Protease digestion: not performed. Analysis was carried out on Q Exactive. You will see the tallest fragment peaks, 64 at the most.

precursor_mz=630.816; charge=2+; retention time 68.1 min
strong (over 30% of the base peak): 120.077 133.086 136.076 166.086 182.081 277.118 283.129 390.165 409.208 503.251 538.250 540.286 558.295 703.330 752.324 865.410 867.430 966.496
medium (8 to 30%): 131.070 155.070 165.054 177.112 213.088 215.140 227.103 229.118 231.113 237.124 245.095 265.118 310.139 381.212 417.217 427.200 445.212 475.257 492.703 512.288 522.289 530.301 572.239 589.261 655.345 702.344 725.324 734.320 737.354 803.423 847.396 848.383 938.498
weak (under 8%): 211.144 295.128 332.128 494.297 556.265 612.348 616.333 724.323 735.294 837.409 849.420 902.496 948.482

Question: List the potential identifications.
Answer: IPM[Oxidation]SLPPDVEF
Confidence: 0.99

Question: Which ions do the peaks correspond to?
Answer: 166.09 -> y1+; 211.14 -> b2+; 277.12 -> y2-H2O+; 295.13 -> y2+; 310.14 -> internal PPD; 332.13 -> internal PM[Oxidation]S; 381.21 -> b4-CH4SO+; 409.21 -> internal PPDV; 417.22 -> a4+; 427.20 -> b4-H2O+; 445.21 -> b4+; 494.30 -> b5-CH4SO+; 530.30 -> a5+; 538.25 -> internal PPDVE; 540.29 -> b5-H2O+; 558.30 -> b5+; 655.35 -> b6+; 703.33 -> y6+; 849.42 -> b8-H2O+; 867.43 -> b8+; 902.50 -> b9-CH4SO+; 938.50 -> a9+; 948.48 -> b9-H2O+; 966.50 -> b9+

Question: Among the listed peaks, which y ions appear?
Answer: y1, y2 and y6.

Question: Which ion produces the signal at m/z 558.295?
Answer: Ion b5+ is the peak at m/z 558.295: the first 5 residues (IPMSL), charge 1+.